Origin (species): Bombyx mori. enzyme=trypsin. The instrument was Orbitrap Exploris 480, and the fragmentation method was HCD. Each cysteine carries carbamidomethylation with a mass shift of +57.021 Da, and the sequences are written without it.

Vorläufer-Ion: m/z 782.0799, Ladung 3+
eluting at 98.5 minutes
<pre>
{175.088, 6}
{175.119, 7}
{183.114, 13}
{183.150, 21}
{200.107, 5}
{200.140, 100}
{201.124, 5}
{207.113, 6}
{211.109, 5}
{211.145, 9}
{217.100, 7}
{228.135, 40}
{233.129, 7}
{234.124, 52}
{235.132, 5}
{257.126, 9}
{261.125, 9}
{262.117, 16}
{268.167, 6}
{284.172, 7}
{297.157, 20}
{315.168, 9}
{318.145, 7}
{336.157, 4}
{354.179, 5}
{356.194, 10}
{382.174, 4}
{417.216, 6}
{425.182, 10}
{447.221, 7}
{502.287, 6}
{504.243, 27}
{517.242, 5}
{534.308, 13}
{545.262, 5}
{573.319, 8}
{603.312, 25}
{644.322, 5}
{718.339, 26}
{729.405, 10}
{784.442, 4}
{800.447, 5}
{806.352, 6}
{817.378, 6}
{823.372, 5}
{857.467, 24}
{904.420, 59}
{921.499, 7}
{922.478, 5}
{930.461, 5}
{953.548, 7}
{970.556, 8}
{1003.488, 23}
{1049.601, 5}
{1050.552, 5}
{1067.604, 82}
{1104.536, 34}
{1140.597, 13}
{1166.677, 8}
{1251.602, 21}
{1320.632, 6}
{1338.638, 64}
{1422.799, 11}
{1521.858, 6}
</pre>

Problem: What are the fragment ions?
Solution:
| m/z | ion |
|---|---|
| 284.172 | y2 +HK |
| 502.287 | y4 +FA |
| 573.319 | y5 +A |
| 729.405 | y7 +GV |
| 800.447 | y8 +A |
| 857.467 | y9 +G |
| 970.556 | y10 +L |
| 1067.604 | y11 +P |
| 534.308 | y11²⁺ |
| 1166.677 | y12 +V |
| 1422.799 | y15 +GAQ |
| 1521.858 | y16 +V |
| 262.117 | b2 +NF |
| 425.182 | b3 +Y |
| 823.372 | b8 |
| 806.352 | b8-NH3 |
| 904.420 | b9-H2O |
| 234.124 | a2 |
| 228.135 | int VGA |
| 257.126 | int GAQ |
| 268.167 | int PLG |
| 356.194 | int VGAQ |

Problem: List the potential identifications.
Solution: {"NFYGGNGIVGAQVPLGAGVAFAHK": "almost certain, 99%"}